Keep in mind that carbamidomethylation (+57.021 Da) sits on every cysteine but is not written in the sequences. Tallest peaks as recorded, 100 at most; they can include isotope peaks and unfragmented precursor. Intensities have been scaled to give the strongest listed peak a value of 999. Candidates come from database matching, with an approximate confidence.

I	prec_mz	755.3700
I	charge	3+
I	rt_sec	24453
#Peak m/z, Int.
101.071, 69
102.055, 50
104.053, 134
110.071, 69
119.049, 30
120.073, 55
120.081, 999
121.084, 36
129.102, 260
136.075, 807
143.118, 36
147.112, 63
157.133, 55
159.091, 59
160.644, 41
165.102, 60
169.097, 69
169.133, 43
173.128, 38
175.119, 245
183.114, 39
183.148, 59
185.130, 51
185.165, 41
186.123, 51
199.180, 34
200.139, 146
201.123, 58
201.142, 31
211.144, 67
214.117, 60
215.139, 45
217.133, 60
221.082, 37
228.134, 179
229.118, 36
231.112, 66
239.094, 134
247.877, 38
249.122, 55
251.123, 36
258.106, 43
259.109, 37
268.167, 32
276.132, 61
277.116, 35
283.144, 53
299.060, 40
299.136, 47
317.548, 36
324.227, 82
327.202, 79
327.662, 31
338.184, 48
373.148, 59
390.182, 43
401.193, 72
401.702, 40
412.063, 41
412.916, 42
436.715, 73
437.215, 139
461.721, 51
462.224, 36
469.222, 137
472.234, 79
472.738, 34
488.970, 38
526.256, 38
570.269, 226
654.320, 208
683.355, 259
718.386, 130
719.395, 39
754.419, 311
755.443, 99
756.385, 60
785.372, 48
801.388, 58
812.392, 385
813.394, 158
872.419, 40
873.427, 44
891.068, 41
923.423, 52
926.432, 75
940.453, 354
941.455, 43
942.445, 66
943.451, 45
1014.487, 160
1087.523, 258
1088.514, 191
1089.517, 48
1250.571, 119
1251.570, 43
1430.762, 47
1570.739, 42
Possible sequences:
1) PSNINQFAAAYFQELTMYR [0.90]
Modifications: none
Cleavages seen: 14 of 18
From protein: Calcium-binding tyrosine phosphorylation-regulated protein (CABYR, O75952)
Species: Homo sapiens
Observed mass: 2263.088 Da
Residues the ladder does not order: P1-N3, I4-N5
Marked peaks: immonium F 120.081; immonium Y 136.075; y6+ 812.392; y7+ 940.453; y5+ 683.355; y8+ 1087.523; y1+ 175.119; y4+ 570.269; b6+ 654.320; internal-NI 228.134; b10+ 1014.487; y6+ isotope 813.394; internal-NI-CO 200.139; y3+ 469.222; immonium M 104.053; y9+ 1250.571; b9-NH3+ 926.432; immonium Q 101.071; internal-QF 276.132; internal-AAA 214.117; b7+ 801.388; y7-NH3+ 923.423; y7-H2O++ 461.721; immonium E 102.055; y2+ 338.184; b3+ 299.136; internal-LT 215.139; b8+ isotope 873.427; internal-QE 258.106; y7+ isotope 941.455; y9+ isotope 1251.570; b8+ 872.419; b5+ 526.256; immonium F isotope 121.084; y7-H2O++ isotope 462.224; internal-NI-CO isotope 201.142

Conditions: Taxon: Homo sapiens. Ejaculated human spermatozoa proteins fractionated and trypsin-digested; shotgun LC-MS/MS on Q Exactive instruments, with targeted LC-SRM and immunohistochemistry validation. MS2 fragmentation method: HCD.